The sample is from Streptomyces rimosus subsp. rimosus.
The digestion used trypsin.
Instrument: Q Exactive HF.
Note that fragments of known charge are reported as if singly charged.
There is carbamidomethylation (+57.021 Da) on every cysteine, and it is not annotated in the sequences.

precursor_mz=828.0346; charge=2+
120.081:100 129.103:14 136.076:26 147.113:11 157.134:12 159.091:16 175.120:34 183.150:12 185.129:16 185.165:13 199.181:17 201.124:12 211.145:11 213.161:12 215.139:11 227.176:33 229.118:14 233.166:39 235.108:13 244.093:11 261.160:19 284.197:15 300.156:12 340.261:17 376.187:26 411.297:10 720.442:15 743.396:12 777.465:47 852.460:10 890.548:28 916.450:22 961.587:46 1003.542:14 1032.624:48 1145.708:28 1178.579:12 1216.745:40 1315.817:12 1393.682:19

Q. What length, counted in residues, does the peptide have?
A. Its length is 16 residues.

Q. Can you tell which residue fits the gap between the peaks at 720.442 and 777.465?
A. The two peaks differ by 57.023; this matches glycine (G), residue mass 57.021.

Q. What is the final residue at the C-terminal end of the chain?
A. Arginine, i.e. R.

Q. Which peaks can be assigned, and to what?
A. 175.120 y1 +R, 720.442 y6, 777.465 y7 +G, 890.548 y8 +I, 961.587 y9 +A, 1032.624 y10 +A, 1145.708 y11 +L, 1216.745 y12 +A, 1315.817 y13 +V, 227.176 b2 +LL, 340.261 b3 +L, 199.181 a2, 157.134 internal-AL-CO, 185.129 internal-AL, 185.165 internal-LV-CO, 213.161 internal-LV, 284.197 internal-LVA, 136.076 Imm-Y

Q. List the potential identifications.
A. LLLVALAAIGGLLVYR (confidence 0.99)

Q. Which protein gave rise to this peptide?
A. Secreted protein (SRIMR7_19765, A0ABY3Z354), residues 4 to 19.